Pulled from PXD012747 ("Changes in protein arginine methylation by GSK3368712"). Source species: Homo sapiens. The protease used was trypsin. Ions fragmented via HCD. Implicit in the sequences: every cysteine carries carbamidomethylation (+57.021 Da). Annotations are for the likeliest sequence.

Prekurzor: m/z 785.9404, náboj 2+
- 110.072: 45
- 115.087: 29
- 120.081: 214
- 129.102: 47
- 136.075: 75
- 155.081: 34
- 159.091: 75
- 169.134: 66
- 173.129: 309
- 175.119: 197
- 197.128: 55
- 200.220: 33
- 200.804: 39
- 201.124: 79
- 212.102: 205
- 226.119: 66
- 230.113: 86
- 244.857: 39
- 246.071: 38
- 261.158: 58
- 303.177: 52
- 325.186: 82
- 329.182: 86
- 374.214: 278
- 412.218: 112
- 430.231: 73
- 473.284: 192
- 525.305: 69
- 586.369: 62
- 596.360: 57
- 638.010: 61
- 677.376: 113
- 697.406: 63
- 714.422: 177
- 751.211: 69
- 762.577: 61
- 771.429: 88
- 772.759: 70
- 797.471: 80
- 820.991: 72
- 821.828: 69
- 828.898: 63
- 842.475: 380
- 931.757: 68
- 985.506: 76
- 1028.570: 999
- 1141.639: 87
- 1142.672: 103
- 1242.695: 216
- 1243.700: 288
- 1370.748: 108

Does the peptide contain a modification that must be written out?
No modifications to list.

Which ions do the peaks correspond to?
175.119 = y1 | 303.177 = y2 | 374.214 = y3 | 473.284 = y4 | 586.369 = y5 | 714.422 = y6 | 842.475 = y7 | 1028.570 = y8 | 1141.639 = y9 | 1242.695 = y10 | 1370.748 = y11 | 201.124 = b2 | 329.182 = b3 | 430.231 = b4 | 985.506 = b8 | 697.406 = y6-17 | 677.376 = y11-17^2+ | 412.218 = b4-18 | 525.305 = b5-18 | 173.129 = a2 | 212.102 = int QT-18 | 230.113 = int QT | 159.091 = Imm-W | 1243.700 = y10 iso1

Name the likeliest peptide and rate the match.
TVQTLWQQLVAQR (99%)

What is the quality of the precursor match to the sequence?
The calculated m/z equals 785.9386; accordingly, the error equals +2.2 ppm.